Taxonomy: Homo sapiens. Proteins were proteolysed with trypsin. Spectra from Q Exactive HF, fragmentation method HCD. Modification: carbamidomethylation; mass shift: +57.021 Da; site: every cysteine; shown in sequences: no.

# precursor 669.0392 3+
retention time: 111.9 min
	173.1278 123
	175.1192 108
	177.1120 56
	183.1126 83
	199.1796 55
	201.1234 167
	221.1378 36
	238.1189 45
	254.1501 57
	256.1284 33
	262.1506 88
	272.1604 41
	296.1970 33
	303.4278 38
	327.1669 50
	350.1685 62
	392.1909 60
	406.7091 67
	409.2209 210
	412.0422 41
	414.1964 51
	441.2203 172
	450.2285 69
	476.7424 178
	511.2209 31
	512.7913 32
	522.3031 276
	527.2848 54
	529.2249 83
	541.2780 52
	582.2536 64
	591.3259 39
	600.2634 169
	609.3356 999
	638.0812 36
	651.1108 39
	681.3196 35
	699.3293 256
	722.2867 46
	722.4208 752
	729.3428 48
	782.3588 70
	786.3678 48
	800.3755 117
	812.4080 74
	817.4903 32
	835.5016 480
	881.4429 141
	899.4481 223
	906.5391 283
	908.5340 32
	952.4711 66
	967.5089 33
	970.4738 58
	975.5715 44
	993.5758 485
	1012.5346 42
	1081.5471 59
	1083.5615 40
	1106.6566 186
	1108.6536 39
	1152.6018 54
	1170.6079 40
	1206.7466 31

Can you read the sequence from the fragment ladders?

Since the precursor at m/z 669.0392 has charge 3+, its neutral mass is 2004.096 Da.

y series | from C-terminus | start H2O + H+ (19.018):
y1 175.1192: +156.1014 = R
y2 262.1506: +87.0314 = S
y3 409.2209: +147.0703 = F
y4 522.3031: +113.0822 = L/I
y5 609.3356: +87.0325 = S
y6 722.4208: +113.0852 = L/I
y7 835.5016: +113.0808 = L/I
y8 906.5391: +71.0375 = A
y9 993.5758: +87.0367 = S
y10 1106.6566: +113.0808 = L/I
Whole peptide (MH+) minus the last y ion: 898.45 = a stretch of undetermined residues

Reading from the N-terminal end, the b series starts at a proton (1.007):
b2 201.1234: +200.1161 = possibly L/I + S, or T + V
b 527.2848: +326.1614 = a stretch of undetermined residues
b 729.3428: +202.0580 = possibly A + M, or D + S
b 800.3755: +71.0327 = A
b 899.4481: +99.0726 = V
b 1012.5346: +113.0865 = L/I
b 1170.6079: +158.0733 = possibly A + S, or G + T

That gives [200.1161][326.1614][202.0580]AVLSALLSLFSR; these steps do not settle the rest. Read L as L or I.

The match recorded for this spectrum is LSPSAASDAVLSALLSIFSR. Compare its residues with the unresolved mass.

LS weighs 200.116, for the gap of 200.1161.
PSAA weighs 326.159, for the gap of 326.1614.
SD weighs 202.059, for the gap of 202.0580.
Whole peptide: calculated 2004.089 Da, measured 2004.096.

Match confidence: firm, 99%
Interpreted peaks: 173.1278 [a2] | 175.1192 [y1] | 183.1126 [b2-H2O] | 201.1234 [b2] | 238.1189 [int PSA-H2O] | 254.1501 [int LSA-H2O] | 256.1284 [int PSA] | 262.1506 [y2] | 272.1604 [int LSA] | 327.1669 [int PSAA] | 392.1909 [y3-NH3] | 409.2209 [y3] | 414.1964 [int PSAAS] | 522.3031 [y4] | 527.2848 [b6] | 529.2249 [int PSAASD] | 591.3259 [y5-H2O] | 609.3356 [y5] | 722.4208 [y6] | 729.3428 [b8] | 782.3588 [b9-H2O] | 800.3755 [b9] | 817.4903 [y7-H2O] | 835.5016 [y7] | 881.4429 [b10-H2O] | 899.4481 [b10] | 906.5391 [y8] | 975.5715 [y9-H2O] | 993.5758 [y9] | 1012.5346 [b11] | 1081.5471 [b12-H2O] | 1106.6566 [y10] | 1152.6018 [b13-H2O] | 1170.6079 [b13]